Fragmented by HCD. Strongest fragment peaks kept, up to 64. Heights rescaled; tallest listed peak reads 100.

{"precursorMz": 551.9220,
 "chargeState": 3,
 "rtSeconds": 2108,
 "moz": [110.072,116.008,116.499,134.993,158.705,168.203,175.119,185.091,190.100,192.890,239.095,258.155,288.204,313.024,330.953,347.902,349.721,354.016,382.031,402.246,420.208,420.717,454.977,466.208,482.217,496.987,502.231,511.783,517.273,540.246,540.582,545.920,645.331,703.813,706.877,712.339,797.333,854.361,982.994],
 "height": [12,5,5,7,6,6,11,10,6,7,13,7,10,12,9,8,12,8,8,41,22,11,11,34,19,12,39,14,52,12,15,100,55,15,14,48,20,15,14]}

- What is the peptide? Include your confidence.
  ETTDRPDGHQN(+0.98)NLR
Probability correct: 0.95

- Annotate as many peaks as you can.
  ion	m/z
p-H2O 3+	545.92
y5	645.33
y4	517.27
y12 2+	712.34
y3	402.25
y7 2+	420.21
b8-H2O	854.36
immonium H	110.07
y1	175.12
y2	288.20

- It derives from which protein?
  Importin subunit beta-1 (KPNB1, Q14974), residues 512 to 525.

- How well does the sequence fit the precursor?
  The m/z should be 551.9240 in theory, so the error is -3.7 ppm.